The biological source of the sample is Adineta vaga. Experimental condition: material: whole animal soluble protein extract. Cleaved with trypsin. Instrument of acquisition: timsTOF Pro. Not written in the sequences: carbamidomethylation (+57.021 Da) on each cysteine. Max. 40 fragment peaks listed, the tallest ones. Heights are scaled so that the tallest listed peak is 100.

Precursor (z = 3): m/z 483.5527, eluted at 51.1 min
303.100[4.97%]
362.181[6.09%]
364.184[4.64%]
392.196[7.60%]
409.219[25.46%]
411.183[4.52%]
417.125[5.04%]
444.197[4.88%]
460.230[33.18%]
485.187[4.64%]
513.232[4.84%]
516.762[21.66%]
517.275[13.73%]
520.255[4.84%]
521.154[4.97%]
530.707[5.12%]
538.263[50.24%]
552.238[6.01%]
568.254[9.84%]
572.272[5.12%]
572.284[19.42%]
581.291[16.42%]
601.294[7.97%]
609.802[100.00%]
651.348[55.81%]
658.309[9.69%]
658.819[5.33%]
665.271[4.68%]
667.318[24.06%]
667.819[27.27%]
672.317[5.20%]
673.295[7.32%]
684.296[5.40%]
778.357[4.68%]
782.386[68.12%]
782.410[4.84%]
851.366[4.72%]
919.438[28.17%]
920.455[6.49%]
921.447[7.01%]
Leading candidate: DN[Deamidated]GELHMIEAYR (99%)
Formula: C61H93N17O22S | Calculated mass: 1447.6402 Da | Mass error: -2.7 ppm | Matched intensity: 79% | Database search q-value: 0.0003 | Measured neutral mass: 1447.636 Da | Order not fixed by the main ion series: A10-R12
Assignments:
303.100[4.97%] unknown
362.181[6.09%] unknown
364.184[4.64%] unknown
392.196[7.60%] y3-NH3
409.219[25.46%] y3
411.183[4.52%] unknown
417.125[5.04%] b4
444.197[4.88%] unknown
460.230[33.18%] y7++
485.187[4.64%] unknown
513.232[4.84%] unknown
516.762[21.66%] y8++
517.275[13.73%] unknown
520.255[4.84%] y4-H2O
521.154[4.97%] unknown
530.707[5.12%] unknown
538.263[50.24%] y4
552.238[6.01%] unknown
568.254[9.84%] unknown
572.272[5.12%] unknown
572.284[19.42%] y9-H2O++
581.291[16.42%] y9++
601.294[7.97%] y10-NH3++
609.802[100.00%] y10++
651.348[55.81%] y5
658.309[9.69%] y11-H2O++
658.819[5.33%] unknown
665.271[4.68%] unknown
667.318[24.06%] y11++
667.819[27.27%] y11++ isotope
672.317[5.20%] unknown
673.295[7.32%] unknown
684.296[5.40%] unknown
778.357[4.68%] unknown
782.386[68.12%] y6
782.410[4.84%] unknown
851.366[4.72%] unknown
919.438[28.17%] y7
920.455[6.49%] unknown
921.447[7.01%] unknown